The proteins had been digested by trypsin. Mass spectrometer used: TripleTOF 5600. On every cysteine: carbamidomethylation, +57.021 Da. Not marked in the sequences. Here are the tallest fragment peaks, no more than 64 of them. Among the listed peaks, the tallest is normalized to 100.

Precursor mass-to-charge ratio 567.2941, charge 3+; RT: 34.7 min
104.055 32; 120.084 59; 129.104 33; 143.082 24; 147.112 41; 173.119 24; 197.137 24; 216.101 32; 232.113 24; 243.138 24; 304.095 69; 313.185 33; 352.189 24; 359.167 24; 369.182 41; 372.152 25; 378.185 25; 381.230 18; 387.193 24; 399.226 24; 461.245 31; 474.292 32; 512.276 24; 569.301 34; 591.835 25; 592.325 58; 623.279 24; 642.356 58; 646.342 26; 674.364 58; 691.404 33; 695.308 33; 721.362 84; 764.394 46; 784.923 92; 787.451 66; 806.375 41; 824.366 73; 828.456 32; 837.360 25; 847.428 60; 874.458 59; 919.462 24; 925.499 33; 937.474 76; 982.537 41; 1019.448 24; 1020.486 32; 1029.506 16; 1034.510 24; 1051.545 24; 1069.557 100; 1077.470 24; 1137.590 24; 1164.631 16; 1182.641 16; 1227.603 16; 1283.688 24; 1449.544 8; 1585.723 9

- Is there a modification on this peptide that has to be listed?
  No, none.

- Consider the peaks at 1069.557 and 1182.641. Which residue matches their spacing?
  Gap: 113.084 | Match: leucine or isoleucine (L/I) | Residue mass: 113.084

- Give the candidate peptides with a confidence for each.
  MGDITLSGPHVTGSTVK
Reliability: very high, 99%

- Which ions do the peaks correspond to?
  Imm-M 104.055 | y1-H2O 129.104 | y1 147.112 | b3 304.095 | y12(2+) 591.835 | y6 592.325 | y13(2+) 642.356 | y7-NH3 674.364 | y7 691.404 | y16(2+) 784.923 | y8 828.456 | y9 925.499 | y10 982.537 | y11-H2O 1051.545 | y11 1069.557 | y12-H2O 1164.631 | y12 1182.641 | y13 1283.688